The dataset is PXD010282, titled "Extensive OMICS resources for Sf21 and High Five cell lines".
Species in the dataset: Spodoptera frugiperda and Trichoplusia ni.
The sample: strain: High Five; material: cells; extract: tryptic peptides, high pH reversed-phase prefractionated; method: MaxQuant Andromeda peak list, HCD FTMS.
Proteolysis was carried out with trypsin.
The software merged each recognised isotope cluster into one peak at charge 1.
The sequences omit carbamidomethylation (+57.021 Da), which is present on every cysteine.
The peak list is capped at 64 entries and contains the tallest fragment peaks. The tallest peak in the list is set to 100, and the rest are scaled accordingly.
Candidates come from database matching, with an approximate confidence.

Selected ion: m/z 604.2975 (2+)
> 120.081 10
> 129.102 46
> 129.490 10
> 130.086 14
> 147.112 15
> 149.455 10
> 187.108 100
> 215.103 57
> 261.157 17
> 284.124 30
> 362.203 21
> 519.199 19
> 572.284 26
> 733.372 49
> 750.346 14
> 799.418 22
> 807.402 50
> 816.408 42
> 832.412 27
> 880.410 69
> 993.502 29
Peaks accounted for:
147.112	y1
261.157	y2
362.203	y3
733.372	y6
880.410	y7
993.502	y8
215.103	b2
129.102	y1-H2O
130.086	y1-NH3
816.408	y7-CH4SO
187.108	a2
Proposed peptide: DVIM(ox)EEITNK
Assignment confidence: 99%
Also possible: n/a
Chemical formula: C50H86N12O20S; Calculated mass: 1206.5802 Da; Mass error: +0.2 ppm; Matched intensity: 68%; Bonds covered: 6 of 9; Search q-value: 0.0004; Residues whose order the peaks leave open: D1-V2, E5-I7